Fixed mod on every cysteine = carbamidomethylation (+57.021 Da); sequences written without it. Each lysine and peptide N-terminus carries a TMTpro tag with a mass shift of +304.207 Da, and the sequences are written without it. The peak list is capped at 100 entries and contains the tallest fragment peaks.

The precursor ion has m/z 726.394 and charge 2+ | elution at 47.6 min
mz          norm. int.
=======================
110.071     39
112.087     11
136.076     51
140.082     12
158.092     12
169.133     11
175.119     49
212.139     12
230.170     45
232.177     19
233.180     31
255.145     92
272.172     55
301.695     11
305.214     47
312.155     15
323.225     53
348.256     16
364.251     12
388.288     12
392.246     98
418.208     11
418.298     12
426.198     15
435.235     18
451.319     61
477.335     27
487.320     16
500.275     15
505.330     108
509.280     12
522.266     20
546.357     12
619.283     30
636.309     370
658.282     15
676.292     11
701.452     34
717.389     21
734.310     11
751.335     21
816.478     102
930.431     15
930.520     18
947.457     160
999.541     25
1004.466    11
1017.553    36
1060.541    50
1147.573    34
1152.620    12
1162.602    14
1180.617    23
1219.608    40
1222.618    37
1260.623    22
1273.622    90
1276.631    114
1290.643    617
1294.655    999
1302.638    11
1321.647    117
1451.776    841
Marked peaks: {"175.119": "y1 +R", "272.172": "y2 +P", "435.235": "y3 +Y", "522.266": "y4 +S", "636.309": "y5 +N", "751.335": "y6 +D", "947.457": "y8 +PV", "1060.541": "y9 +L", "392.246": "b1 +S", "505.330": "b2 +L", "701.452": "b4 +PV", "816.478": "b5 +D", "930.520": "b6 +N", "1017.553": "b7 +S", "1180.617": "b8 +Y", "158.092": "y1-NH3", "255.145": "y2-NH3", "418.208": "y3-NH3", "619.283": "y5-NH3", "734.310": "y6-NH3", "930.431": "y8-NH3", "487.320": "b2-H2O", "999.541": "b7-H2O", "1162.602": "b8-H2O", "364.251": "a1", "477.335": "a2", "1152.620": "a8", "717.389": "precursor-H2O^2", "1451.776": "precursor", "312.155": "int(PVD)", "426.198": "int(PVDN)", "676.292": "int(PVDNSY)", "112.087": "imm(R-NH3)", "136.076": "imm(Y)", "305.214": "whole tag"}
Best candidate: SLPVDNSYPR - 0.99
Molecular formula: C58[13C]7H103N15[15N]2O20
Theoretical neutral mass: 1450.7741 Da
Explained intensity: 50%
Cleavages seen: 8 of 9
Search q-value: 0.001
Observed mass: 1450.773 Da
Cleavage: one end was not made by the enzyme

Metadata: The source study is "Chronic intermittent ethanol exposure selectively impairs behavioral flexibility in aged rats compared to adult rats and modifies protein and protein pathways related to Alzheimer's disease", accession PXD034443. The biological source of the sample is Rattus norvegicus. Experimental condition: material: hippocampus; time: aged (70 weeks old at start); tmt mix: ethanol gavage and water gavage rats; fraction: 23. Proteolysis was carried out with trypsin. The peptides were measured on Q Exactive HF.